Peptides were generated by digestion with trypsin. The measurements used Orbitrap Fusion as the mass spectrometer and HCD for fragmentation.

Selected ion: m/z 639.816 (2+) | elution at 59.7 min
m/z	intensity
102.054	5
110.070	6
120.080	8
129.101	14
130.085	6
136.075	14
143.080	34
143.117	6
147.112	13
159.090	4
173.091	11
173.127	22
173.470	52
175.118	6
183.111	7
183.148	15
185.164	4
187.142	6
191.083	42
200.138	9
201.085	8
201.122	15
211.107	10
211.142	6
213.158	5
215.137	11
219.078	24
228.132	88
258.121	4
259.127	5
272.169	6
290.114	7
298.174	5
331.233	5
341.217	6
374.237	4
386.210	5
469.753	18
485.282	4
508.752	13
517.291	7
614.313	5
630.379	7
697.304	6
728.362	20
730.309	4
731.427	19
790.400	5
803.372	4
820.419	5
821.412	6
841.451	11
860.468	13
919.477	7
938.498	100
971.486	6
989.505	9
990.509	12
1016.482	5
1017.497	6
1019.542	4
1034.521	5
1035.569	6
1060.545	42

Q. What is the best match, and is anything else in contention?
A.
1. SMAEETLDAAIK, 0.99

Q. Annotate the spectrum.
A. 147.11 -> y1 | 331.23 -> y3 | 517.29 -> y5 | 630.38 -> y6 | 731.43 -> y7 | 860.47 -> y8 | 989.51 -> y9 | 1060.55 -> y10 | 219.08 -> b2 | 290.11 -> b3 | 129.10 -> y1-H2O | 130.09 -> y1-NH3 | 971.49 -> y9-H2O | 191.08 -> a2 | 102.05 -> immonium E | 990.51 -> y9 iso1
Apparently also in the isolation window: LNIPINEVNPR (2+, m/z 639.86): 175.12 -> y1 | 228.13 -> b2 | 272.17 -> y2 | 341.22 -> b3 | 386.21 -> y3 | 485.28 -> y4 | 728.36 -> y6 | 841.45 -> y7 | 938.50 -> y8